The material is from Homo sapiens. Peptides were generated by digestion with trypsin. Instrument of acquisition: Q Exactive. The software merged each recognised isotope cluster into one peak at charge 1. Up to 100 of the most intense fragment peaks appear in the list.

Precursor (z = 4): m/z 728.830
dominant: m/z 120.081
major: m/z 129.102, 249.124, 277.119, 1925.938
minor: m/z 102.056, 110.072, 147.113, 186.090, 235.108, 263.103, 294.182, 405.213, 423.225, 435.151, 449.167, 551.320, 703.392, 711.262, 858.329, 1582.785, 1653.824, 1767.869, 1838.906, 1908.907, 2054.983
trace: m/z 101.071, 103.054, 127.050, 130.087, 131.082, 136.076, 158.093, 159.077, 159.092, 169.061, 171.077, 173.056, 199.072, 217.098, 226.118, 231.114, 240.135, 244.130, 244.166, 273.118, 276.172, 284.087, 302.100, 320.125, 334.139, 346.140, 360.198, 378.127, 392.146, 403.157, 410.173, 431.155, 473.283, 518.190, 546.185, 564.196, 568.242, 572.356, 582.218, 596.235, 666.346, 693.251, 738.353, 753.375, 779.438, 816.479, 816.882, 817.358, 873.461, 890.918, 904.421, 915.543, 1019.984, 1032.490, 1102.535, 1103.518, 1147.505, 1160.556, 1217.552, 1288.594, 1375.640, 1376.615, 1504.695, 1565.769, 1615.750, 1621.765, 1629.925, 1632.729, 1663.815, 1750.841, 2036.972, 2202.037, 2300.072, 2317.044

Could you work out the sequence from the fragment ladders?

For the precursor at m/z 728.830 in charge state 4+, the neutral mass is 2911.291 Da.

Beginning at water plus a proton (19.018), read the y ions from the C-terminus:
y1 147.113: +128.095 = K
y2 294.182: +147.069 = F
y3 423.225: +129.043 = E
y4 551.320: +128.095 = K
y5 666.346: +115.026 = D
y6 779.438: +113.092 = L/I
y 1582.785: +803.347 = a gap, left open
y 1653.824: +71.039 = A
y 1767.869: +114.045 = N
y 1838.906: +71.037 = A
y 1925.938: +87.032 = S
y 2054.983: +129.045 = E
y 2202.037: +147.054 = F
How far from the last y ion to MH+? 710.26 = a gap, left open

b series (read from the N-terminus; start 1.007, a proton):
b2 277.119: +276.112 = a mass that would fit E + F
b3 334.139: +57.020 = G
b4 449.167: +115.028 = D
b5 596.235: +147.068 = F
b6 711.262: +115.027 = D
b7 858.329: +147.067 = F

So far the sequence reads <276.112>GDFDFESANA<803.347>LDKEFK, with masses in place of the unread parts. I and L are not distinguished.

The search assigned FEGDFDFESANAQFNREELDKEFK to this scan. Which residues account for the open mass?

FE accounts for the 276.112 gap (calc. 276.111).
QFNREE accounts for the 803.347 gap (calc. 803.356).
Total: 2911.294 Da calculated, 2911.291 Da from the precursor.

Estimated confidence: 99%
Fragment matches:
- 147.113: y_1
- 294.182: y_2
- 423.225: y_3
- 551.320: y_4
- 666.346: y_5
- 779.438: y_6
- 1582.785: y_12
- 1653.824: y_13
- 1767.869: y_14
- 1838.906: y_15
- 1925.938: y_16
- 2054.983: y_17
- 2202.037: y_18
- 277.119: b_2
- 334.139: b_3
- 449.167: b_4
- 596.235: b_5
- 711.262: b_6
- 858.329: b_7
- 129.102: y_1-H2O
- 130.087: y_1-NH3
- 276.172: y_2-H2O
- 405.213: y_3-H2O
- 1565.769: y_12-NH3
- 1750.841: y_14-NH3
- 1908.907: y_16-NH3
- 2036.972: y_17-H2O
- 431.155: b_4-H2O
- 693.251: b_6-H2O
- 249.124: a_2
- 568.242: a_5
- 131.082: int. SA-CO
- 159.077: int. SA
- 173.056: int. GD
- 235.108: int. DF-CO
- 244.130: int. DK
- 263.103: int. DF
- 273.118: int. SAN
- 284.087: int. EGD-H2O
- 302.100: int. EGD
- 320.125: int. GDF
- 392.146: int. DFE
- 410.173: int. FDF
- 435.151: int. GDFD
- 101.071: imm Q
- 102.056: imm E
- 120.081: imm F